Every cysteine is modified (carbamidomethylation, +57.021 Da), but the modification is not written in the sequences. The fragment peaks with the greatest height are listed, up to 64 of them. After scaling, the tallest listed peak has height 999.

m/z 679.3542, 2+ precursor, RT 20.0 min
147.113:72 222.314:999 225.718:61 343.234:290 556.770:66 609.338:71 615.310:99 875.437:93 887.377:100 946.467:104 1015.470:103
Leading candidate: KPWAHEHEPVK
Conf.: 99%
Runners-up: -
Chemical formula: C63H92N18O16; Share of listed intensity explained: 44%; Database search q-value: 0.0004; Observed mass: 1356.694 Da; Residues the ladder does not order: P2-W3, H5-E6, H7-E8
Explained peaks: {"147.113": "y1", "343.234": "y3", "609.338": "y5", "875.437": "y7", "946.467": "y8", "615.310": "y10 2+", "1015.470": "b8", "556.770": "b9 2+"}

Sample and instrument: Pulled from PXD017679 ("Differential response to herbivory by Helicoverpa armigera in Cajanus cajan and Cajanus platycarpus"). The sample derives from Cajanus cajan. Sample conditions: material: leaf. Peptides were produced with trypsin as the protease. Spectra from Q Exactive HF.